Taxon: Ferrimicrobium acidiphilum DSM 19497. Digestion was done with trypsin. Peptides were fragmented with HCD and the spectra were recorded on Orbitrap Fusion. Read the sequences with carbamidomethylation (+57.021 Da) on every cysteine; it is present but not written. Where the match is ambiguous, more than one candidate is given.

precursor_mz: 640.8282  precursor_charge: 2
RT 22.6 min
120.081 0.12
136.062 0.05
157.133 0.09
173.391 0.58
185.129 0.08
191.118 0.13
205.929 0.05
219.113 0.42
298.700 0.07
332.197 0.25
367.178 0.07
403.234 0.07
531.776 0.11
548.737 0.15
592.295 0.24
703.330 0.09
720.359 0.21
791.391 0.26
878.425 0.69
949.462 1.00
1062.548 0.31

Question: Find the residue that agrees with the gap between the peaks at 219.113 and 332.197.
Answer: The spacing comes out at 113.084. That corresponds to leucine or isoleucine (L/I), residue mass 113.084.

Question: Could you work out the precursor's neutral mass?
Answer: Taking the proton mass 1.00728 off the m/z and then multiplying by 2 gives 1279.642 Da.

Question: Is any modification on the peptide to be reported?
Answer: No modifications to list.

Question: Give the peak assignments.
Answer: 120.081: F immonium; 157.133: int. AI-CO; 185.129: int. AI; 191.118: a2; 219.113: b2; 332.197: b3; 403.234: b4; 531.776: y11++; 592.295: y6; 703.330: y7-NH3; 720.359: y7; 791.391: y8; 878.425: y9; 949.462: y10; 1062.548: y11

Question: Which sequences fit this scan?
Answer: FAIASAQGTDTAK (99%)

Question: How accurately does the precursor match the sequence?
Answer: Compared with the calculated m/z (640.8277), the error amounts to +0.8 ppm.